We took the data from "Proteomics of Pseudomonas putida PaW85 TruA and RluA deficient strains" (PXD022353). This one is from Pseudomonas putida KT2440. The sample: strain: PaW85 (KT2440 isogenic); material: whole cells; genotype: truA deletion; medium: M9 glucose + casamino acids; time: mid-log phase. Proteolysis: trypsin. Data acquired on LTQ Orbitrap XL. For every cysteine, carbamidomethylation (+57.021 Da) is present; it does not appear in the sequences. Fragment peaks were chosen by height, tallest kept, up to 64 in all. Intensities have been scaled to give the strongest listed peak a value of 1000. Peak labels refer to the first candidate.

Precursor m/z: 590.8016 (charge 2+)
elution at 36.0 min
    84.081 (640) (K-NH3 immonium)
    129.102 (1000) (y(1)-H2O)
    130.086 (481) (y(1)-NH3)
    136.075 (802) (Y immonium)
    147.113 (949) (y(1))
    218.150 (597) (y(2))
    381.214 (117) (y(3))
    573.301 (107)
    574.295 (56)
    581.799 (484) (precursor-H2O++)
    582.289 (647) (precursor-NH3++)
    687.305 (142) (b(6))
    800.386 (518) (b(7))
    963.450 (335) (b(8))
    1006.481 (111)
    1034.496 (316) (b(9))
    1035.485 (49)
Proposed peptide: QSERGEIYAK (confidence 90%)
Modifications: none | Monoisotopic mass: 1179.5884 Da | Precursor error: +0.2 ppm | Explained intensity: 96% | Backbone bonds with an ion: 4 of 9 | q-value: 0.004 | Order not fixed by the main ion series: Q1-E6